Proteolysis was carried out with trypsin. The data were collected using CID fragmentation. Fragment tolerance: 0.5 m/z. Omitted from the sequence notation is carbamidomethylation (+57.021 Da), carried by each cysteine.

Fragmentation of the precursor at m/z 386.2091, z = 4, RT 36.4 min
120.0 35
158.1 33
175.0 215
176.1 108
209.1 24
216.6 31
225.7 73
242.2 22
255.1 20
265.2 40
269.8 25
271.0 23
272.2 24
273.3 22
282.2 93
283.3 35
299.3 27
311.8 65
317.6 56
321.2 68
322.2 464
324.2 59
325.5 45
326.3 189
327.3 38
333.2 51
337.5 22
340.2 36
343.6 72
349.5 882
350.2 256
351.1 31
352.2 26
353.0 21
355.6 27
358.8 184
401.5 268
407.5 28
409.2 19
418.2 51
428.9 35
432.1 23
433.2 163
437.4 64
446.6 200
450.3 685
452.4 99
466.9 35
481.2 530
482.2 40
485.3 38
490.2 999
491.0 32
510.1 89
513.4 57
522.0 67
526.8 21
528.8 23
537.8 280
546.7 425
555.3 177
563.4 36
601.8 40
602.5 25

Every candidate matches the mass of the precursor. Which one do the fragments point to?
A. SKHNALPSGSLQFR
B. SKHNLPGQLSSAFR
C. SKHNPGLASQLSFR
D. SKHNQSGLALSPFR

A, i.e. SKHNALPSGSLQFR.

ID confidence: 0.99
Annotation: y1 = 175.0, y2 = 322.2, y3 = 450.3, y4 = 563.4, y4^2+ = 282.2, b6^2+ = 326.3, b10^2+ = 490.2, b11^2+ = 546.7, y3-17 = 433.2, b10-18^2+ = 481.2, b9^2+ or y8^2+ = 446.6, F immonium = 120.0